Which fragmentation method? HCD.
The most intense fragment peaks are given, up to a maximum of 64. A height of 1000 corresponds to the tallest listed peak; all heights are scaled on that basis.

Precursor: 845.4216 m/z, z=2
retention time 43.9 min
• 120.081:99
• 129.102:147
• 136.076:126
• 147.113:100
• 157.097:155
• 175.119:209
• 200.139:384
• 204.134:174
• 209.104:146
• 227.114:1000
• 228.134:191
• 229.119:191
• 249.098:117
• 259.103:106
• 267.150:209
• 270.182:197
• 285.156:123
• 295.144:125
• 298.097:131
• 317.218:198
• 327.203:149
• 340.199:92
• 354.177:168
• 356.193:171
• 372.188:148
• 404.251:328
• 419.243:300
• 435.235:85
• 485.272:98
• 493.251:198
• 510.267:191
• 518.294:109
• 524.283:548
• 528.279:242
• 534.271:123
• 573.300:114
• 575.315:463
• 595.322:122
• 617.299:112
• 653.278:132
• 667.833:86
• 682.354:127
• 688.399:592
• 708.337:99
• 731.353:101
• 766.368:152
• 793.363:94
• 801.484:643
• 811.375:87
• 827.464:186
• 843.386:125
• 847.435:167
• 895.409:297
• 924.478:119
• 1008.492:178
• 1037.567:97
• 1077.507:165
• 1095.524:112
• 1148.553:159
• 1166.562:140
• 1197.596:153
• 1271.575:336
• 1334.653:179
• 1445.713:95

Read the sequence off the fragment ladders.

Since the precursor at m/z 845.4216 has charge 2+, its neutral mass is 1688.829 Da.

The y ladder begins at 19.018 (water plus a proton) and is read from the C-terminus:
y2 227.114: +208.096 = a gap consistent with A + H
y3 340.199: +113.085 = L/I
y5 524.283: +184.084 = a gap consistent with P + S
y6 595.322: +71.039 = A
y7 682.354: +87.032 = S
y9 924.478: +242.124 = a gap consistent with E + L/I, or K + N
y10 1037.567: +113.089 = L/I
y11 1197.596: +160.029 = C(+57.02)
y12 1334.653: +137.057 = H
Beyond the last y ion, up to the whole peptide (MH+): 355.18 = unidentified residues

b series, reading in from the N-terminus, initial value a proton (1.007):
b2 228.134: +227.127 = a gap consistent with A + R, or L/I + N, or Q + V
b3 356.193: +128.059 = Q
b4 493.251: +137.058 = H
b5 653.278: +160.027 = C(+57.02)
b6 766.368: +113.090 = L/I
b7 895.409: +129.041 = E
b8 1008.492: +113.083 = L/I
b9 1095.524: +87.032 = S
b10 1166.562: +71.038 = A

Result: [gap 227.127]QHC[+57.0215]LELSA[gap 184.084]L[gap 208.096], incomplete where a mass is shown. Any L could be I.

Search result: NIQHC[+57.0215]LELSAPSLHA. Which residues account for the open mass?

NI weighs 227.127, for the gap of 227.127.
PS weighs 184.085, for the gap of 184.084.
HA weighs 208.096, for the gap of 208.096.
Whole peptide: calculated 1688.830 Da, measured 1688.829.

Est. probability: 0.99
Labelled peaks: 200.139 a2 | 209.104 y2-H2O | 227.114 y2 | 228.134 b2 | 340.199 y3 | 356.193 b3 | 435.235 internal-PSLH | 493.251 b4 | 524.283 y5 | 595.322 y6 | 653.278 b5 | 667.833 y12^2 | 682.354 y7 | 766.368 b6 | 895.409 b7 | 924.478 y9 | 1008.492 b8 | 1037.567 y10 | 1077.507 b9-H2O | 1095.524 b9 | 1148.553 b10-H2O | 1166.562 b10 | 1197.596 y11 | 1334.653 y12 | 1445.713 b13-H2O